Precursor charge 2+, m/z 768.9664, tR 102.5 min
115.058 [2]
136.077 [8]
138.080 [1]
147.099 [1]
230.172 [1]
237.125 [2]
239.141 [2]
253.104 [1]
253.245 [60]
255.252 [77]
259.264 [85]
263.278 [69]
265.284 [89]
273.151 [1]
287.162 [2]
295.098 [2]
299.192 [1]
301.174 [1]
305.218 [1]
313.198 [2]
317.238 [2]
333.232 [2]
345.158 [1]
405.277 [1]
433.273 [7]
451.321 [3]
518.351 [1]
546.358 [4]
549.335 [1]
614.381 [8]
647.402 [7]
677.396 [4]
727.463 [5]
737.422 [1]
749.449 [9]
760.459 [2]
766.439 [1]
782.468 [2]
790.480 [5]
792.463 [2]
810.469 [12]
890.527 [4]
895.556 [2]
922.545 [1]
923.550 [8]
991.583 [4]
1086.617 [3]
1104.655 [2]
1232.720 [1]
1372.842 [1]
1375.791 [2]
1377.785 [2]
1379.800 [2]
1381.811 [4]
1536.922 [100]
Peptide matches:
1. [TMTpro]-QLTYIYK[TMTpro]: 90%
Modifications: a TMTpro tag on the N-terminus and a TMTpro tag on K7
Elemental formula: C61[13C]14H119N11[15N]4O18
Monoisotopic mass: 1535.9209 Da
Matched intensity: 29%
Stretches of unproven order: none
Assignments: 451.321 [y1], 614.381 [y2], 727.463 [y3], 890.527 [y4], 991.583 [y5], 1104.655 [y6], 433.273 [b1], 546.358 [b2], 647.402 [b3], 810.469 [b4], 923.550 [b5], 1086.617 [b6], 792.463 [b4-H2O], 405.277 [a1], 782.468 [a4], 895.556 [a5], 760.459 [parent-NH3++], 1536.922 [parent], 136.077 [imm(Y)]

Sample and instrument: Taxonomy: Cricetulus griseus. The protease here was trypsin. Acquisition was done on timsTOF Pro.